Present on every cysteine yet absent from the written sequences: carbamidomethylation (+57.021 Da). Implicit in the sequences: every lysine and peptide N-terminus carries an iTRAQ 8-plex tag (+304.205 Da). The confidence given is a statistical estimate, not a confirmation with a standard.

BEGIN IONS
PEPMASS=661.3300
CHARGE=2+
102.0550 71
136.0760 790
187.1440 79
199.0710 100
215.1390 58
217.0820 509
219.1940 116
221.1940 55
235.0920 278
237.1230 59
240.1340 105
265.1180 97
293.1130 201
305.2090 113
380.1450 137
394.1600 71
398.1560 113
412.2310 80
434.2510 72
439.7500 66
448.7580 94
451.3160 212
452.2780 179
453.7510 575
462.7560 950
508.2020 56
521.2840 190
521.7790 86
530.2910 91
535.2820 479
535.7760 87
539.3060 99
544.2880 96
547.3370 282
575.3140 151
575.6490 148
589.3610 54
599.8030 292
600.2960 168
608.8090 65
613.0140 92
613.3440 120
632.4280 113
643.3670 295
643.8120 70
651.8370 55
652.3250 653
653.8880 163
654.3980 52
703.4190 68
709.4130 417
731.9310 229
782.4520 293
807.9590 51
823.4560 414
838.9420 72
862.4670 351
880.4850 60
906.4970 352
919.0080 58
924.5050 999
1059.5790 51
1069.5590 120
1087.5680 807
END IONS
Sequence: FSGINTYES
Assignment confidence: 99%
PTMs: only the fixed ones | Chemical formula: C52[13C]7H88N13[15N]O20 | Bonds covered: 6 of 8 | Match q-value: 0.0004 | Protein: Photosystem I reaction center subunit II (psaD, A0A6B9XSC4) | Neutral mass: 1320.645 Da | Order not shown by the fragments: G3-I4, E8-S9
Marked peaks: y2 235.0920, y3 398.1560, b1 452.2780, b2 539.3060, b4 709.4130, b5 823.4560, b6 924.5050, b7 1087.5680, y2-H2O 217.0820, y3-H2O 380.1450, b6-H2O 906.4970, b7-H2O 1069.5590, a7 1059.5790, precursor-H2O++ 652.3250, internal TY-CO 237.1230, internal TY 265.1180, internal YE 293.1130, internal TYE 394.1600, internal NTYE 508.2020, imm(E) 102.0550, imm(Y) 136.0760, tag ion 305.2090

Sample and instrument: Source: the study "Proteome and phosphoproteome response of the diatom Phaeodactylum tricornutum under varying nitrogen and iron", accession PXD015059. Origin (species): Phaeodactylum tricornutum. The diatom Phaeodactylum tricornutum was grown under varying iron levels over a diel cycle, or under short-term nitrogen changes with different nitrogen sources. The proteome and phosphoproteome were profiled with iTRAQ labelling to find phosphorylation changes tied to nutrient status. Conditions of this sample: material: cells. Digest: trypsin. Measurements were performed with LTQ Orbitrap Velos as the instrument.